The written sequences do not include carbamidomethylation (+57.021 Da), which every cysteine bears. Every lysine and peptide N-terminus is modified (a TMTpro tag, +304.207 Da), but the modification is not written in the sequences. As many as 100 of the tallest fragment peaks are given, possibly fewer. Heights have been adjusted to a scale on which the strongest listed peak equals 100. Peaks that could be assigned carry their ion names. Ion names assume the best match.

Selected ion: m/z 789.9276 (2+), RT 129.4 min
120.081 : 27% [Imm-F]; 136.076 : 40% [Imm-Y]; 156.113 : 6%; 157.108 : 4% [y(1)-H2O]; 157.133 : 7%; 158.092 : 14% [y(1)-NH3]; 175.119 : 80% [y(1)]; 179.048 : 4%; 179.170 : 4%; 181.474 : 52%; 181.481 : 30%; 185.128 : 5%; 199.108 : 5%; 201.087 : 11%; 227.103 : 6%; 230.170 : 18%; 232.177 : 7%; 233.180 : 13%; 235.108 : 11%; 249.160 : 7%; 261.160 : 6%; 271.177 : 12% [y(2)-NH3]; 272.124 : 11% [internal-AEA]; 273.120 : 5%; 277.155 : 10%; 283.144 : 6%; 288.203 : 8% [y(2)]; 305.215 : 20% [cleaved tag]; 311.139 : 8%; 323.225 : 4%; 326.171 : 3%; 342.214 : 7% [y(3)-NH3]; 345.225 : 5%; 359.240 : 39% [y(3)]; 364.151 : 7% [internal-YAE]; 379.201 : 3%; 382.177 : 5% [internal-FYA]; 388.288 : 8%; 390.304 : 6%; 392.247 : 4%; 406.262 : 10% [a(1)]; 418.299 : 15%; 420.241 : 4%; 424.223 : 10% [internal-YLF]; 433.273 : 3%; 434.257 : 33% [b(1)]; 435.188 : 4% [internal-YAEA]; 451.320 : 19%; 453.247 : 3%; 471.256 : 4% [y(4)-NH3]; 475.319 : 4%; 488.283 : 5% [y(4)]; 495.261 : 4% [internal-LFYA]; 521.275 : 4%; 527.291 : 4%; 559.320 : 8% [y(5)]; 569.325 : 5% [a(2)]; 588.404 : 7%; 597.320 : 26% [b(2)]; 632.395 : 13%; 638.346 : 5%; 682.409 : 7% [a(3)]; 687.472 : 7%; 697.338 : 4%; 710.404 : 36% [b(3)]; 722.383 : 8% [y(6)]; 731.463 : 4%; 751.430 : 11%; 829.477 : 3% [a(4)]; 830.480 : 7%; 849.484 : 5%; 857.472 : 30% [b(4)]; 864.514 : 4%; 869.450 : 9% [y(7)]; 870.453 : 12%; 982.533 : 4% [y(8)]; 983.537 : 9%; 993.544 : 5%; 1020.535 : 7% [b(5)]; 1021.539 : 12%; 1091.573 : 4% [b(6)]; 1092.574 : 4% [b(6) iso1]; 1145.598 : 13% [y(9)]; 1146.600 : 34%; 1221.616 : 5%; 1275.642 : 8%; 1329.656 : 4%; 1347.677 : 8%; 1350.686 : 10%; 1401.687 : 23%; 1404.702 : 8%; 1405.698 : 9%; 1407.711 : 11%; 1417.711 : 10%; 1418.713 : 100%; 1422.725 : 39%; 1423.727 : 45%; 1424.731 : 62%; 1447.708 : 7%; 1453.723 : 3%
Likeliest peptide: EYLFYAEALR
P(correct): 99%
Precursor mass error: -0.5 ppm; Intensity explained: 39%; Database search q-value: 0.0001; Precursor neutral mass: 1577.841 Da; Order taken from the database: none

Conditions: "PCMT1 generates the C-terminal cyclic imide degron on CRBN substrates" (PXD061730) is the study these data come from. Organisms in this study: Homo sapiens and Mus musculus. Experimental condition: run type: fraction series; material: hippocampus; tmt channels: wild type and Crbn knockout mice (4 each); fraction: 14. Proteolytic enzyme: trypsin. Recorded with HCD fragmentation (instrument: Orbitrap Eclipse).